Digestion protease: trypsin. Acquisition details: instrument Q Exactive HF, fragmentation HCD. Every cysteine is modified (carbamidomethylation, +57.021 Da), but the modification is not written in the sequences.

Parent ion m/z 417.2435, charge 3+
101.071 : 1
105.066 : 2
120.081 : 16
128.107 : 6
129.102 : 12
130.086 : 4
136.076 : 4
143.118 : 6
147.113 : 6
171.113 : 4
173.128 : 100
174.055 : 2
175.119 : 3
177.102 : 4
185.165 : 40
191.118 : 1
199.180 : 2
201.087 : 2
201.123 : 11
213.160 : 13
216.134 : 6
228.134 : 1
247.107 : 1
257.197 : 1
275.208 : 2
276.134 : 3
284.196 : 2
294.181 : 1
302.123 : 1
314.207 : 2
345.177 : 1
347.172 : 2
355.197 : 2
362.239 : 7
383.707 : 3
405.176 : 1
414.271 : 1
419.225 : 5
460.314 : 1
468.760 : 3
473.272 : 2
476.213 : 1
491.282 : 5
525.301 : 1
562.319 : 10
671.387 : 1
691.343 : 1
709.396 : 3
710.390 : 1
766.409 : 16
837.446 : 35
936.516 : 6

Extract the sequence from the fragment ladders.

Precursor neutral mass is 1248.709 Da (m/z 417.2435, charge state 3+).

With water plus a proton (19.018) as the starting point, the y ladder from the C-terminus reads:
y1 147.113: +128.095 = K
y2 275.208: +128.095 = K
y3 362.239: +87.031 = S
y4 491.282: +129.043 = E
y5 562.319: +71.037 = A
y7 766.409: +204.090 = a mass that would fit F + G
y8 837.446: +71.037 = A
y9 936.516: +99.070 = V
Step from the last y ion to MH+: 313.20 = residues not identified by this step

b ions: N-terminus first, starting mass one proton (1.007):
b2 201.123: +200.116 = a mass that would fit L/I + S, or T + V
b3 314.207: +113.084 = L/I

The steps fix <200.116>LVA<204.090>AESKK, where a mass stands for residues that they leave open. Any L could be I.

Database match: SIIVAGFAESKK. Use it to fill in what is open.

200.116 = SI (calculated 200.116)
204.090 = GF (calculated 204.090)
Peptide mass: 1248.708 Da (calculated).

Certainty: secure, 99%
Annotated peaks:
- immonium F, 120.081
- y1-H2O, 129.102
- y1-NH3, 130.086
- int. VA-CO, 143.118
- y1, 147.113
- int. VA, 171.113
- a2, 173.128
- int. IV-CO, 185.165
- int. AE, 201.087
- b2, 201.123
- int. IV, 213.160
- int. SK, 216.134
- int. VAG, 228.134
- y2-H2O, 257.197
- y2, 275.208
- int. AGF, 276.134
- int. IVA, 284.196
- b3, 314.207
- int. ESK, 345.177
- int. AGFA, 347.172
- y6^2, 355.197
- y3, 362.239
- y7^2, 383.707
- int. GFAE, 405.176
- y8^2, 419.225
- y9^2, 468.760
- y4-H2O, 473.272
- y4, 491.282
- y10^2, 525.301
- y5, 562.319
- y7, 766.409
- y8, 837.446
- y9, 936.516